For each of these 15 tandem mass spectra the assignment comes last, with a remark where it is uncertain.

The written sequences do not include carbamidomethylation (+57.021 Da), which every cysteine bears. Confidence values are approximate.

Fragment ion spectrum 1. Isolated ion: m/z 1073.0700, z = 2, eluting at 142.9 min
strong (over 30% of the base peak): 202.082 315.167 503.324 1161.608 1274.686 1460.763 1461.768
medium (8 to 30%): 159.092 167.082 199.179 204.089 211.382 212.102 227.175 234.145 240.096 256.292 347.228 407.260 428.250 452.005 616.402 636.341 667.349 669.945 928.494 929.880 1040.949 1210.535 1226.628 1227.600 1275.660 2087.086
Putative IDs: {"SNLIQQWLSQQSDLGVISK selected as M+1": "90%"}
Mods: none
From protein: CD109 antigen (CD109, Q6YHK3)
Residues: 173-191
Taxon: Homo sapiens
Measured neutral mass: 2144.125 Da (M+1 peak)
Order not fixed by the main ion series: S1-N2, S9-D13, G15-V16, S18-K19
Peak labels: {"159.092": "immonium W", "199.179": "LI-28 internal", "202.082": "b2", "227.175": "LI internal", "234.145": "y2", "315.167": "b3", "347.228": "y3", "428.250": "b4", "503.324": "y5", "616.402": "y6", "1161.608": "y11", "1274.686": "y12", "1460.763": "y13", "1461.768": "y13 isotope"}

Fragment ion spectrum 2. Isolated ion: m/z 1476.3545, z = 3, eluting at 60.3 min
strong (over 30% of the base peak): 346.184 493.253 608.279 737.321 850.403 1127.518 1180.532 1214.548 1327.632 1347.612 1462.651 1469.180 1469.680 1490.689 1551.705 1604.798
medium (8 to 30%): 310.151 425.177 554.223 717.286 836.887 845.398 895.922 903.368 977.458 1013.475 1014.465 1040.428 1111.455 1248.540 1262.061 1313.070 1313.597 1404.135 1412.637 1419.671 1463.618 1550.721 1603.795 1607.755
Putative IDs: {"TAHDEYWHAHVDKVTYGSFDYTSLLYLSNYLEDFGGGR": "99%"}
Mods: none
Precursor error: +3.9 ppm
From protein: 2-oxoglutarate and iron-dependent oxygenase domain-containing protein 3 (OGFOD3, Q6PK18)
Residues: 221-258
Taxon: Homo sapiens
Measured neutral mass: 4426.042 Da
Order not fixed by the main ion series: T1-H3, D12-V14, G17-D20, T22-L24, G35-R38
Peak labels: {"310.151": "b3", "346.184": "y4", "425.177": "b4", "493.253": "y5", "554.223": "b5", "608.279": "y6", "717.286": "b6", "737.321": "y7", "836.887": "b14-17^2+", "845.398": "b14^2+", "850.403": "y8", "895.922": "b15^2+", "903.368": "b7", "977.458": "b16^2+", "1013.475": "y9", "1040.428": "b8", "1111.455": "b9", "1127.518": "y10", "1180.532": "b20^2+", "1214.548": "y11", "1248.540": "b10", "1262.061": "b21^2+", "1327.632": "y12", "1347.612": "b11", "1404.135": "b24-17^2+", "1412.637": "b24^2+", "1469.180": "b25^2+", "1469.680": "b25^2+ isotope", "1490.689": "y13", "1550.721": "b26^2+", "1603.795": "y14", "1604.798": "y14 isotope"}

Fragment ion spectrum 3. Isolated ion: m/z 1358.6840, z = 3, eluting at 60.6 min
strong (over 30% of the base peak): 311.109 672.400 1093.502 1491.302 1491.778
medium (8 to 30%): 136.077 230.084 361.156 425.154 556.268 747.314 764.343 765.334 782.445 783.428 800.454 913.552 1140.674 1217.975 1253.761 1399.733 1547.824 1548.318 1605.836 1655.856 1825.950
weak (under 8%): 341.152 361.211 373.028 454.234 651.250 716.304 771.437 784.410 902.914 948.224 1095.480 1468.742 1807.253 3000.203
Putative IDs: {"YM[Oxidation]NPELTDLPSPSFENAHDEYLQLLNLLQPTLVDK": "90%"}
Mods: oxidation on M2
Precursor error: +7.9 ppm
From protein: Interferon-induced helicase C domain-containing protein 1 (IFIH1, Q9BYX4)
Residues: 94-128
Taxon: Homo sapiens
Measured neutral mass: 4073.030 Da
Order not fixed by the main ion series: Y1-M2, P4-E5, T7-D8, P10-L24, N26-L27, P30-L32, V33-K35
Peak labels: {"136.077": "immonium Y", "311.109": "b2", "341.152": "NPE internal", "361.156": "b3-64", "361.211": "y3", "425.154": "b3", "454.234": "NPEL internal", "556.268": "PELTD internal", "651.250": "b5", "672.400": "y6", "747.314": "b6-17", "764.343": "b6", "782.445": "y7-18", "783.428": "y7-17", "800.454": "y7", "913.552": "y8", "1093.502": "b9", "1140.674": "y10", "1253.761": "y11", "1547.824": "y27^2+", "1548.318": "y27^2+ isotope", "1655.856": "y29^2+"}

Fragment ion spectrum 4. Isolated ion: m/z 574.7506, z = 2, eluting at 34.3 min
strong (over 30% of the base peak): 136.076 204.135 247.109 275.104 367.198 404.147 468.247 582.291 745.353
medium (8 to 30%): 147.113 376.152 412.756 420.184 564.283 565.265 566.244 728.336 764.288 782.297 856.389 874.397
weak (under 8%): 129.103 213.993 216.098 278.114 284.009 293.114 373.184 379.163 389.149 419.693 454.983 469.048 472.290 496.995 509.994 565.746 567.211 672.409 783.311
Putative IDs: {"[Gln->pyro-Glu]-QYEYNTYGK": "99%"}
Mods: cyclisation to pyroglutamate on the N-terminus
Precursor error: +3.9 ppm
From protein: Zinc finger protein 555 (ZNF555, Q8NEP9)
Residues: 142-150
Taxon: Homo sapiens
Measured neutral mass: 1147.487 Da
Order not fixed by the main ion series: Q1-Y2
Peak labels: {"129.103": "y1-18", "136.076": "immonium Y", "147.113": "y1", "204.135": "y2", "216.098": "NT internal", "247.109": "a2", "275.104": "b2", "278.114": "YN internal", "293.114": "YE internal", "367.198": "y3", "373.184": "y6^2+", "376.152": "a3", "379.163": "YNT internal", "404.147": "b3", "468.247": "y4", "564.283": "y5-18", "565.265": "y5-17", "565.746": "parent-18^2+", "566.244": "parent-18^2+ isotope", "567.211": "b4", "582.291": "y5", "745.353": "y6", "764.288": "b6-18", "782.297": "b6", "856.389": "y7-18", "874.397": "y7"}

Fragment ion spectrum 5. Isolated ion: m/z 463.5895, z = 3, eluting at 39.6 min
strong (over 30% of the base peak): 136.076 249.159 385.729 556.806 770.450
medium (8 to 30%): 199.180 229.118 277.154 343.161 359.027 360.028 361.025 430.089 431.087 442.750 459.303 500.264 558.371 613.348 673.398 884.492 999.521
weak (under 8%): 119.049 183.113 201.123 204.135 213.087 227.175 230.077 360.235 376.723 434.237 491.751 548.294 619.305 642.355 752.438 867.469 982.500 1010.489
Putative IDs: {"YLLDNPDVVRGK": "99%"}
Mods: none
Precursor error: +0.5 ppm
From protein: Electron transfer flavoprotein beta subunit lysine methyltransferase (ETFBKMT, Q8IXQ9)
Residues: 106-117
Taxon: Homo sapiens
Measured neutral mass: 1387.747 Da
Order not fixed by the main ion series: G11-K12
Peak labels: {"136.076": "immonium Y", "199.180": "LL-28 internal", "201.123": "LD-28 internal", "204.135": "y2", "213.087": "PD internal", "227.175": "LL internal", "229.118": "LD internal", "230.077": "DN internal", "249.159": "a2", "277.154": "b2", "343.161": "LDN internal", "360.235": "y3", "376.723": "y7-18^2+", "385.729": "y7^2+", "434.237": "y8-17^2+", "442.750": "y8^2+", "459.303": "y4", "491.751": "y9-17^2+", "500.264": "y9^2+", "548.294": "y10-17^2+", "556.806": "y10^2+", "558.371": "y5", "613.348": "y11^2+", "619.305": "b5", "673.398": "y6", "752.438": "y7-18", "770.450": "y7", "867.469": "y8-17", "884.492": "y8", "982.500": "y9-17", "999.521": "y9"}

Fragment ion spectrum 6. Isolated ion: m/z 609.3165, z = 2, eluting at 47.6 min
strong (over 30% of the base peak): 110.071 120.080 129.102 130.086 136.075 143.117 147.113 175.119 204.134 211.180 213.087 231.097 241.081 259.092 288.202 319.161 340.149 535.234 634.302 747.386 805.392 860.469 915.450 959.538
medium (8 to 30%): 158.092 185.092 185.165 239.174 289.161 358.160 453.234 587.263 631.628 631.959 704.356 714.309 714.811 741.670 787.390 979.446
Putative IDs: {"[Acetyl]-SEVLLVSEDGK": "99%"}
Mods: acetylation on the N-terminus
Precursor error: -0.2 ppm
From protein: N-acetyl-D-glucosamine kinase (NAGK, Q9UJ70)
Residues: 15-25
Taxon: Homo sapiens
Measured neutral mass: 1216.618 Da
Order not fixed by the main ion series: S1-E2, S7-E8
Peak labels: {"129.102": "y1-18", "130.086": "y1-17", "147.113": "y1", "204.134": "y2", "231.097": "a2", "241.081": "b2-18", "259.092": "b2", "319.161": "y3", "340.149": "b3-18", "358.160": "b3", "453.234": "b4-18", "535.234": "y5", "634.302": "y6", "747.386": "y7", "860.469": "y8", "959.538": "y9"}

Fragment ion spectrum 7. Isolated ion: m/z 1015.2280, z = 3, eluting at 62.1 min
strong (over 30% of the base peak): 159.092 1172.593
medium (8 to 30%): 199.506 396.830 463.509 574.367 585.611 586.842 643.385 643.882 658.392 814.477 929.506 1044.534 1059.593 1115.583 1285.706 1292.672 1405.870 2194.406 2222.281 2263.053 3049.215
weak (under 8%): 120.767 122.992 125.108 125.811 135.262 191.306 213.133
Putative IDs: {"TAGLGAGFVLTALLLWSSLGADDGVAEVLAR": "60%"}
Measured neutral mass: 3042.662 Da
Peak labels: {"159.092": "immonium W", "658.392": "y6", "814.477": "y8", "929.506": "y9", "1044.534": "y10", "1059.593": "b12", "1115.583": "y11", "1172.593": "y12"}

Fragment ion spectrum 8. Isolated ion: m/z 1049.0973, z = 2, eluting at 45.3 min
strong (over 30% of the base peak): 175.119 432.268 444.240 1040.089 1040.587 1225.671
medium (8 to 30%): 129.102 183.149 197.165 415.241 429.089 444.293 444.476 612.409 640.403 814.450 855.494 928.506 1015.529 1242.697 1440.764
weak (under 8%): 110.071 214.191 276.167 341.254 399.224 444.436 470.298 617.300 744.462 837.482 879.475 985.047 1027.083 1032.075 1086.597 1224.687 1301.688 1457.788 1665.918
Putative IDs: {"KIVEGISQPIWLVSDTRR": "90%"}
Mods: none
Precursor error: +2.8 ppm
From protein: Phosphomevalonate kinase (PMVK, Q15126)
Residues: 94-111
Taxon: Homo sapiens
Measured neutral mass: 2096.180 Da
Order not fixed by the main ion series: G5-I6, S7-Q8, P9-D15, T16-R17
Peak labels: {"175.119": "y1", "214.191": "a2", "341.254": "b3", "399.224": "IVEG internal", "415.241": "y3-17", "432.268": "y3", "470.298": "b4", "612.409": "a6", "617.300": "y5-17", "640.403": "b6", "814.450": "y14^2+", "837.482": "b8-18", "855.494": "b8", "928.506": "y16^2+", "985.047": "y17^2+", "1015.529": "y8-17", "1040.089": "parent-18^2+", "1040.587": "parent-17^2+", "1224.687": "y10-18", "1225.671": "y10-17", "1242.697": "y10", "1440.764": "y12-17", "1457.788": "y12", "1665.918": "b15"}

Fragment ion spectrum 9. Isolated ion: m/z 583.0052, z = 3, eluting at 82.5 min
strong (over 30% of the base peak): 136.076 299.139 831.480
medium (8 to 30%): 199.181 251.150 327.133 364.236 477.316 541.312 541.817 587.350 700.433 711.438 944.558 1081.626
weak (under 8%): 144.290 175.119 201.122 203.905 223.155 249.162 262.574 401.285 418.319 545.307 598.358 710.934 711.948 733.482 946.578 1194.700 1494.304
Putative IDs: {"YYILLHIMLGEILR": "90%"}
Mods: none
Precursor error: +2.0 ppm
From protein: DNA dC->dU-editing enzyme APOBEC-3G (APOBEC3G, Q9HC16)
Residues: 181-194
Taxon: Homo sapiens
Measured neutral mass: 1745.994 Da
Order not fixed by the main ion series: G10-E11
Peak labels: {"136.076": "immonium Y", "175.119": "y1", "223.155": "LH-28 internal", "251.150": "LH internal", "299.139": "a2", "327.133": "b2", "364.236": "LLH internal", "401.285": "y3", "477.316": "ILLH internal", "541.312": "y9^2+", "587.350": "y5", "700.433": "y6", "710.934": "y12^2+", "831.480": "y7", "944.558": "y8", "1081.626": "y9", "1194.700": "y10"}

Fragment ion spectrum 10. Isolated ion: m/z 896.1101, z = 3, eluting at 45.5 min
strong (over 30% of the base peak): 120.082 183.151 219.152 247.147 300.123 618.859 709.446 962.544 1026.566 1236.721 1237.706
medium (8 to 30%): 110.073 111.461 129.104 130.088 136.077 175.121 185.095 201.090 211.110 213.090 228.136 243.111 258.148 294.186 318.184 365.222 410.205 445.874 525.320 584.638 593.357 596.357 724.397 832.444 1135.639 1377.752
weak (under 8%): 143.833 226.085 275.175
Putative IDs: {"[Carbamyl]-VFAENQCGLSETAPITTDLAHIQK": "90%"}
Mods: carbamylation on the N-terminus
Precursor error: +0.6 ppm
From protein: Myosin-binding protein H-like (MYBPHL, A2RUH7)
Residues: 219-242
Taxon: Homo sapiens
Measured neutral mass: 2685.308 Da
Order not fixed by the main ion series: V1-A13, P14-I15, T16-D18, H21-I22, Q23-K24
Peak labels: {"110.073": "immonium H", "120.082": "immonium F", "129.104": "y1-18", "130.088": "y1-17", "258.148": "y2-17", "275.175": "y2", "525.320": "y4", "596.357": "y5", "618.859": "y11^2+", "709.446": "y6", "1026.566": "y9", "1236.721": "y11"}

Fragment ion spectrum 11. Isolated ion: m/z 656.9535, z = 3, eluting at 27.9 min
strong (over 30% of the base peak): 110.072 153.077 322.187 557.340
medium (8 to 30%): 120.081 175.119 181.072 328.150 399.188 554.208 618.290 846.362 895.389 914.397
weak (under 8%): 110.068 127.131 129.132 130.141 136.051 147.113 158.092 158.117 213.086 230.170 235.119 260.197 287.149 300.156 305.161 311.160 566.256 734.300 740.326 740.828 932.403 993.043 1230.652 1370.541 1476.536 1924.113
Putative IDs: {"[Carbamyl]-HPPDEDFRGPPDEDFR": "99%"}
Mods: carbamylation on the N-terminus
Precursor error: -0.6 ppm
From protein: RNA-binding protein 12B (RBM12B, Q8IXT5)
Residues: 805-820
Taxon: Homo sapiens
Measured neutral mass: 1967.839 Da
Order not fixed by the main ion series: P3-D4, E5-D6, F7-R8, G9-D12, E13-D14
Peak labels: {"110.072": "immonium H", "120.081": "immonium F", "153.077": "a1", "158.092": "y1-17", "175.119": "y1", "181.072": "b1", "213.086": "PD internal", "305.161": "y2-17", "322.187": "y2", "554.208": "PPDED internal", "566.256": "y4", "618.290": "y10^2+", "740.326": "y12^2+", "740.828": "y12^2+ isotope", "846.362": "y14^2+", "914.397": "y8-18", "932.403": "y8"}

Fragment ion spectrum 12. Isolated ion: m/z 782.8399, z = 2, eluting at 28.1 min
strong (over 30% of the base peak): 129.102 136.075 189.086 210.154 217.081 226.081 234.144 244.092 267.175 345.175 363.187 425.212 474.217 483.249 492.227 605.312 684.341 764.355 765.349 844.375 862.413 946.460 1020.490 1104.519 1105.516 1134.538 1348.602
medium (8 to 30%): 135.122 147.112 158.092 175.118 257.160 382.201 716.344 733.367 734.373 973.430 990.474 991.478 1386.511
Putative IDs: {"SENENQEQIEESK selected as M+1": "90%"}
Mods: none
From protein: Protein disulfide-isomerase TMX3 (TMX3, Q96JJ7)
Residues: 415-427
Taxon: Homo sapiens
Measured neutral mass: 1563.665 Da (M+1 peak)
Order not fixed by the main ion series: S1-E2, N3-E4
Peak labels: {"129.102": "y1-18", "147.112": "y1", "189.086": "a2", "217.081": "b2", "226.081": "EN-18 internal", "234.144": "y2", "244.092": "EN internal", "345.175": "y3-18", "363.187": "y3", "474.217": "y4-18", "492.227": "y4", "605.312": "y5", "716.344": "y6-17", "733.367": "y6", "734.373": "y6 isotope", "862.413": "y7", "990.474": "y8", "991.478": "y8 isotope", "1104.519": "y9", "1105.516": "y9 isotope"}

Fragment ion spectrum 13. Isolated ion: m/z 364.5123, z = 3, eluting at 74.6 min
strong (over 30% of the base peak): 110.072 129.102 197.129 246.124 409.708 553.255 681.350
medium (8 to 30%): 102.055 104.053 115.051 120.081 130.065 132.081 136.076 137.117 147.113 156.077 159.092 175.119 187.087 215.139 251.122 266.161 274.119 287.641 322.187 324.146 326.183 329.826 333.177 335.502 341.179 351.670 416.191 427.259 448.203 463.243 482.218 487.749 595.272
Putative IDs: {"SWHKACFR": "99%"}
Mods: only the fixed ones
Precursor error: +1.8 ppm
From protein: Cysteine and glycine-rich protein 1 (CSRP1, P21291)
Residues: 138-145
Taxon: Homo sapiens
Measured neutral mass: 1090.515 Da
Order not fixed by the main ion series: none
Peak labels: {"110.072": "immonium H", "120.081": "immonium F", "159.092": "immonium W", "175.119": "y1", "246.124": "a2", "266.161": "HK internal", "274.119": "b2", "322.187": "y2", "324.146": "WH internal", "335.502": "y7^3+", "341.179": "y5^2+", "409.708": "y6^2+", "482.218": "y3", "553.255": "y4", "681.350": "y5"}

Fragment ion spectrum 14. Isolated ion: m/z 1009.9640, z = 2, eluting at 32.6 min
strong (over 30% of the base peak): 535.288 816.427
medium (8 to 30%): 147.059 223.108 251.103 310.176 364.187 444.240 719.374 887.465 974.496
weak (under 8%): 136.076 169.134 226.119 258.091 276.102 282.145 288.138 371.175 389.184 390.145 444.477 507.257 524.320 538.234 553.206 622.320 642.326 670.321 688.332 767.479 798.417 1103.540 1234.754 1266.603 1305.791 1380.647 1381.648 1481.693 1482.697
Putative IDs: {"[Carbamyl]-SYLMTNYESAPPSPQYK": "99%"}
Mods: carbamylation on the N-terminus
Precursor error: +2.1 ppm
From protein: Gamma-glutamylcyclotransferase (GGCT, O75223)
Residues: 124-140
Taxon: Homo sapiens
Measured neutral mass: 2017.913 Da
Order not fixed by the main ion series: S1-M4, P14-Q15, Y16-K17
Peak labels: {"136.076": "immonium Y", "226.119": "PQ internal", "276.102": "b2-18", "282.145": "PPS internal", "310.176": "y2", "389.184": "b3-18", "444.240": "y8^2+", "507.257": "PPSPQ internal", "535.288": "y4", "538.234": "b4", "622.320": "y5", "670.321": "PPSPQY internal", "719.374": "y6", "798.417": "y7-18", "816.427": "y7", "887.465": "y8", "974.496": "y9", "1103.540": "y10", "1266.603": "y11", "1380.647": "y12", "1381.648": "y12 isotope", "1481.693": "y13", "1482.697": "y13 isotope"}

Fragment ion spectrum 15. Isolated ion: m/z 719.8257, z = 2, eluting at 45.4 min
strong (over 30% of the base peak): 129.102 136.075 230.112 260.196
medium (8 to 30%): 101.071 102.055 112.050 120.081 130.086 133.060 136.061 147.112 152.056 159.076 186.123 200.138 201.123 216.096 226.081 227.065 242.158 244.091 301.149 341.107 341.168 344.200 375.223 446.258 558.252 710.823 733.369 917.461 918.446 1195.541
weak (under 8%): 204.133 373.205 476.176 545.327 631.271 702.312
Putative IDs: {"QDNYNEEVADLK selected as M+1": "85%"}
Mods: none
From protein: Activating signal cointegrator 1 complex subunit 3 (ASCC3, Q8N3C0)
Residues: 19-30
Taxon: Homo sapiens
Measured neutral mass: 1437.637 Da (M+1 peak)
Order not fixed by the main ion series: Q1-D2, N3-Y4, N5-E7
Peak labels: {"101.071": "a1", "102.055": "immonium E", "129.102": "y1-18", "130.086": "y1-17", "136.075": "immonium Y", "147.112": "y1", "216.096": "a2", "226.081": "b2-18", "227.065": "b2-17", "244.091": "b2", "260.196": "y2", "341.107": "b3-17", "375.223": "y3", "446.258": "y4", "545.327": "y5", "917.461": "y8"}

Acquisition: This one is from Homo sapiens. Peptides were produced with trypsin as the protease. The method of fragmentation was HCD.